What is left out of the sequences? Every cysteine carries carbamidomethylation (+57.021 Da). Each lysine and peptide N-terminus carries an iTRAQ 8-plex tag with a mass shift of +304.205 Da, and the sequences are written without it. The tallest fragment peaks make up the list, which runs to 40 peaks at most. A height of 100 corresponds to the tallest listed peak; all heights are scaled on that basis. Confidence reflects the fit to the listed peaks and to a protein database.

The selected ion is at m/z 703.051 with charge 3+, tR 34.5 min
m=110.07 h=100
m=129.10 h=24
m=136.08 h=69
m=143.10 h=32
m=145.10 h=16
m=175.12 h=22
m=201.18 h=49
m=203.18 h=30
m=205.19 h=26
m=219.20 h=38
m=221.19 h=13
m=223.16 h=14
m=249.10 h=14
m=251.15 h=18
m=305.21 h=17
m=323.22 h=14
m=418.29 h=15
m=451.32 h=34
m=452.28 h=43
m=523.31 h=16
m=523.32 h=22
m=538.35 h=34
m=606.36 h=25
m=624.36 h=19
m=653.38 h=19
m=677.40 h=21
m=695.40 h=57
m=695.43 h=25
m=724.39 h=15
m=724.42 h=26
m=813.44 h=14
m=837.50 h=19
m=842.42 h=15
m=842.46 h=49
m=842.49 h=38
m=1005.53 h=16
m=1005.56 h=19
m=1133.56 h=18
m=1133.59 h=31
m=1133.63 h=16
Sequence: FATAFYQHLADSK
P(correct): 99%
PTMs: only the fixed ones | Elemental formula: C84[13C]14H147N23[15N]2O26 | Share of listed intensity explained: 55% | Bond coverage: 12 of 12 | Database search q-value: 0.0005 | Precursor neutral mass: 2106.131 Da
Peak assignments:
110.07: immonium H
136.08: immonium Y
251.15: internal-HL
451.32: y1
452.28: b1
523.32: b2
538.35: y2
606.36: b3-H2O
624.36: b3
653.38: y3
677.40: b4-H2O
695.40: b4
724.42: y4
837.50: y5
842.46: b5
1005.53: b6
1133.59: b7

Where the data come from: The sample material stems from Felis catus. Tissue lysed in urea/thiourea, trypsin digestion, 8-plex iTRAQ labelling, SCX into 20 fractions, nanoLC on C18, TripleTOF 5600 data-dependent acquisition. Experimental condition: time: 7 days post-infection. The enzyme used for digestion was trypsin. Measurements were performed with TripleTOF 5600 as the instrument.